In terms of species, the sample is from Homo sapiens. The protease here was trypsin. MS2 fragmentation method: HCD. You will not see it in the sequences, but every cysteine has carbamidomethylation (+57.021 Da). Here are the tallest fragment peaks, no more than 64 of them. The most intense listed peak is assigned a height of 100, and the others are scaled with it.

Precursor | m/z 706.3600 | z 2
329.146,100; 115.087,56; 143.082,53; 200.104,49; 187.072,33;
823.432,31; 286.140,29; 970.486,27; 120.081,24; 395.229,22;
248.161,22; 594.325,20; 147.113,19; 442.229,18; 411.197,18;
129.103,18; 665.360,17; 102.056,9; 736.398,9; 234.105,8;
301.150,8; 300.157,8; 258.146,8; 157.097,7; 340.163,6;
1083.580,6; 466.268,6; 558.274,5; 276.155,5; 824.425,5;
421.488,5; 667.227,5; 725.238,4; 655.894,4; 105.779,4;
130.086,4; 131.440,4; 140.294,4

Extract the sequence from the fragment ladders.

Converting the precursor at m/z 706.3600 (2+) to neutral mass gives 1410.705 Da.

Take water plus a proton (19.018) as the start and read the y series from the C-terminus:
y1 147.113: +128.095 = K
y2 248.161: +101.048 = T
y3 395.229: +147.068 = F
y4 466.268: +71.039 = A
y? 594.325: +128.057 = a mass that would fit Q, or A + G
y? 665.360: +71.035 = A
y? 736.398: +71.038 = A
y? 823.432: +87.034 = S
y? 1083.580: +260.148 = a mass that would fit F + L/I
End of the y ladder to MH+: 328.13 = an unassigned stretch

b series, N-terminal end first, starting from the mass of a proton (1.007):
b? 143.082: +142.075 = a mass that would fit A + A
b? 200.104: +57.022 = G
b? 329.146: +129.042 = E
b? 442.229: +113.083 = L/I

Between the cleavages of b 442.229 and y 823.432, by the precursor mass: 147.06 = F

What the steps support is <gap 142.075>GELFSAA<gap 128.057>AFTK; they leave the rest open. Mass does not tell L from I, so L stands for either.

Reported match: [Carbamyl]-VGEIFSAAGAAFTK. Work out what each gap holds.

[Carbamyl]-V weighs 142.074, for the gap of 142.075.
GA weighs 128.059, for the gap of 128.057.
Total: 1410.714 Da calculated, 1410.705 Da from the precursor.

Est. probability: 90%
Annotated peaks:
102.056,Imm-E
115.087,a1
120.081,Imm-F
129.103,y1-H2O
130.086,y1-NH3
143.082,b1
147.113,y1
187.072,GE internal
200.104,b2
248.161,y2
300.157,GEI internal
301.150,a3
329.146,b3
395.229,y3
442.229,b4
466.268,y4
594.325,y6
665.360,y7
736.398,y8
823.432,y9
1083.580,y11